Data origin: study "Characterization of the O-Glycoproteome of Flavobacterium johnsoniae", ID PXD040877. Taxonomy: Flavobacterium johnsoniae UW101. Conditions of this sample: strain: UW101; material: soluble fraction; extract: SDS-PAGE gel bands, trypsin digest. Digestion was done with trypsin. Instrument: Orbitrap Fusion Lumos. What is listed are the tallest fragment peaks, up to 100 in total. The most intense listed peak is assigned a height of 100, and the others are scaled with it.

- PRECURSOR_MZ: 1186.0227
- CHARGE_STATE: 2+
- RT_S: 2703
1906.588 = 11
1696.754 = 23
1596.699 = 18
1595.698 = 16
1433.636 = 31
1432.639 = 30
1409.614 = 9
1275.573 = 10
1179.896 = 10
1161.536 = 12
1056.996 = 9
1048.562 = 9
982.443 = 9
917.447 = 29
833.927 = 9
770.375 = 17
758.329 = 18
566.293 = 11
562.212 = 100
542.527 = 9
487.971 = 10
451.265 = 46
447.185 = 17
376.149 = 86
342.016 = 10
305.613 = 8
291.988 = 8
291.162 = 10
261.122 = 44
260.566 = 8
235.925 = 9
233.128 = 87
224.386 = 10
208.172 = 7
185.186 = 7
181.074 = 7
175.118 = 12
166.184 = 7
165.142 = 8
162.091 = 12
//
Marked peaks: y1 +R (175.118); y3 +YL (451.265); y4 +D (566.293); y6 +GF (770.375); y7 +F (917.447); y12 (1432.639); y13 +Y (1595.698); y14 +T (1696.754); b2 +(+26)-AY (261.122); b3 +D (376.149); b4 +A (447.185); b5 +D (562.212); b7-H2O (758.329); a2 (233.128); y12 isotope (1433.636); y13 isotope (1596.699)
Peptide matches:
1) (+26)-AYDADITYGTNNEFGFDYLR (85%)
Mods: an acetaldehyde adduct on the N-terminus
Theoretical neutral mass: 2370.0441 Da
Precursor error: -5.6 ppm
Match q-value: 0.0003
Protein: Protein translocase subunit SecA (secA, A5F9W6)
Residues: 260-279
Observed mass: 2370.031 Da
Stretches of unproven order: A1-Y2, G9-E13, G15-F16, Y18-L19